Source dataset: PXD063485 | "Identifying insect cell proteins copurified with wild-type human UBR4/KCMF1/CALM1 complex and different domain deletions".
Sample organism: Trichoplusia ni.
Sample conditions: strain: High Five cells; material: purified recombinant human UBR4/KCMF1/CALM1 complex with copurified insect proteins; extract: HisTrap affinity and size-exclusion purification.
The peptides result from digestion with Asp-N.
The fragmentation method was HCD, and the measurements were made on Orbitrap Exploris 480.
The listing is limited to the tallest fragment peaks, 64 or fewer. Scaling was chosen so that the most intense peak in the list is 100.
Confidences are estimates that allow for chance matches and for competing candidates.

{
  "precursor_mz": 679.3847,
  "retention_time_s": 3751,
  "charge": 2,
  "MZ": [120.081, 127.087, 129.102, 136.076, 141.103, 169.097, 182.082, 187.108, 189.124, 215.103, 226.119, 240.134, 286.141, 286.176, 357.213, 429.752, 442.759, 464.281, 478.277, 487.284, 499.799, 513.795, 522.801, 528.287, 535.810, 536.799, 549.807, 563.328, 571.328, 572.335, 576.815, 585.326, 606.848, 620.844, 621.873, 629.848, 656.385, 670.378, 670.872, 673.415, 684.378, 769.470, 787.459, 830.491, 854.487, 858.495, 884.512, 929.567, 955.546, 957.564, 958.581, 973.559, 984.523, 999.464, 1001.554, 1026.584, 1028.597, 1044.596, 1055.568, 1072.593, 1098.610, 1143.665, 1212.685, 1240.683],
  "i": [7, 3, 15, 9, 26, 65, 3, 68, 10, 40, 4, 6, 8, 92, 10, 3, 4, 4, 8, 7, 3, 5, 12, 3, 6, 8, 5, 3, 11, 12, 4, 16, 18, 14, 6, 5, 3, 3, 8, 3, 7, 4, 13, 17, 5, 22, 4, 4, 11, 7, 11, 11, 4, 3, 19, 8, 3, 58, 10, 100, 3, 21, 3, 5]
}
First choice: DVANKRIGFAPAV
Confidence in the match: secure, 99%
PTMs: none; Calculated mass: 1356.7514 Da; Share of listed intensity explained: 76%; Bonds covered: 11 of 12; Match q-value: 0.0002; From protein: Lysosomal aspartic protease (LOC113500335, A0A7E5W890); Residues: 372-384; Protein's organism: Trichoplusia ni
Ions assigned: 120.08 is imm(F) | 141.10 is internal AP-CO | 169.10 is internal AP | 187.11 is a2+ | 189.12 is y2+ | 215.10 is b2+ | 240.13 is internal APA | 286.14 is b3+ | 286.18 is y3+ | 357.21 is y4+ | 536.80 is b10++ | 572.34 is y11++ | 576.82 is b11-NH3++ | 585.33 is b11++ | 620.84 is b12++ | 621.87 is y12++ | 656.39 is a6+ | 670.38 is parent-H2O++ | 670.87 is parent-NH3++ | 684.38 is b6+ | 830.49 is y8+ | 854.49 is b8+ | 958.58 is y9+ | 973.56 is a9+ | 984.52 is b9-NH3+ | 1001.55 is b9+ | 1044.60 is a10+ | 1055.57 is b10-NH3+ | 1072.59 is b10+ | 1143.67 is y11+ | 1212.69 is a12+ | 1240.68 is b12+